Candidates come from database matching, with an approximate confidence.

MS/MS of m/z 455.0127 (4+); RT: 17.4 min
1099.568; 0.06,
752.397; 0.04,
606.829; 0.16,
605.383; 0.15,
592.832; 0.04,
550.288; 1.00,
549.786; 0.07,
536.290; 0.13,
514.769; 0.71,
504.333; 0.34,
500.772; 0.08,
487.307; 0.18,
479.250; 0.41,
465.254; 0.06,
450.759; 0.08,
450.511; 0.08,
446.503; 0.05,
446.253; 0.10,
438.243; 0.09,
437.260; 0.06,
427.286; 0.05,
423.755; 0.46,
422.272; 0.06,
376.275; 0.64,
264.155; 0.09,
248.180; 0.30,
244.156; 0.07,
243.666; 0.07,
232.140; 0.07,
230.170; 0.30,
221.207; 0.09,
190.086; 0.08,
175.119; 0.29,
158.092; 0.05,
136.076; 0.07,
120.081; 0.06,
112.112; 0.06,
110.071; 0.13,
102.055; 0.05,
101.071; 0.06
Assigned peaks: y1 (376.28), y2 (504.33), y3 (605.38), b6^2 (479.25), b7^2 (514.77), b8 (1099.57), b8^2 (550.29), b9^2 (606.83), y2-17 (487.31), y2-17^2 (244.16), p-18^4 (450.51), p-17^4 (450.76), Imm-Q (101.07), Imm-E (102.06), whole tag (230.17)
Top hit: (tmt)-RNQEAEAALTQK(tmt)
Match probability: 99%
Mods: a TMT 6/10/11-plex tag on the N-terminus and a TMT 6/10/11-plex tag on K12 | Matched intensity: 62% | Cleavages seen: 6 of 11 | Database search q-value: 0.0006 | Protein: ATP-dependent helicase (DQK91_13335, A0A6P1ZEV6) | Residues: 411-422

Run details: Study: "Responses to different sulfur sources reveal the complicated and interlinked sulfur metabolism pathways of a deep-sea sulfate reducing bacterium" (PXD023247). The sample under study is from Oceanidesulfovibrio marinus. Experimental condition: run type: fraction series; strain: CS1; material: cells. Digestion: trypsin. The peptide ions were fragmented by HCD; the mass spectrometer was Q Exactive Plus.